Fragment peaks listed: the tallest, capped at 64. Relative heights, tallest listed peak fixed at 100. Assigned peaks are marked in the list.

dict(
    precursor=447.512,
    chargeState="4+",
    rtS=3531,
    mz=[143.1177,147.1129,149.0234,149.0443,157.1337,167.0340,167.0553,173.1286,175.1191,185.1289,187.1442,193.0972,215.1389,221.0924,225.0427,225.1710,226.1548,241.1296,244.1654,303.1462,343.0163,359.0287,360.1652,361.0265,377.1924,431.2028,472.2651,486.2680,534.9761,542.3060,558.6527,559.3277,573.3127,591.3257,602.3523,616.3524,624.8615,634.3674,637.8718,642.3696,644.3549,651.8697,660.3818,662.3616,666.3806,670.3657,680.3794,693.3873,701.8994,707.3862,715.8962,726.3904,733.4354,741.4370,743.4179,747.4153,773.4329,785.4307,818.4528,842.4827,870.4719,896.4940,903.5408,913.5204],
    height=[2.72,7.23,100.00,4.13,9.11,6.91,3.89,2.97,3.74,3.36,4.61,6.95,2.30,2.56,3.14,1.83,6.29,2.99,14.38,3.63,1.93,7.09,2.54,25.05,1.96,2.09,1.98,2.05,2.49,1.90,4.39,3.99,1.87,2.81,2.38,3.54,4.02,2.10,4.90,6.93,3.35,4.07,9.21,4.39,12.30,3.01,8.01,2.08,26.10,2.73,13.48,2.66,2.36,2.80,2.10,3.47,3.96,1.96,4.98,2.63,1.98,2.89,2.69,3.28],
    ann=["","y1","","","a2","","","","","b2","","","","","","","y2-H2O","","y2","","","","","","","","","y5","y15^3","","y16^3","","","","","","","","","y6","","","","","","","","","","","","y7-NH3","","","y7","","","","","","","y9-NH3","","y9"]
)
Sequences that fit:
- IAGYRLTVGLTRGGQPK, 98%
Modified residues: none
Molecular formula: C79H135N25O22
Theoretical neutral mass: 1786.0214 Da
Cleavages seen: 8 of 16
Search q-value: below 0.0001

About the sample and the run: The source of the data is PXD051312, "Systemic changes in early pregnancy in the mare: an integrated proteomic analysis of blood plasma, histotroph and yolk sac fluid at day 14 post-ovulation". The origin of the sample is Equus caballus. Plasma lysed in Na2CO3 with inhibitors, sonicated, urea/thiourea denatured, reduced (DTT), alkylated (iodoacetamide), Lys-C/trypsin digested, lipids precipitated with formic acid, desalted; processed in batches of 12; LC-MS/MS on Orbitrap (Exactive Plus / Exploris 480). The proteins had been digested by trypsin. The spectra were recorded with HCD fragmentation.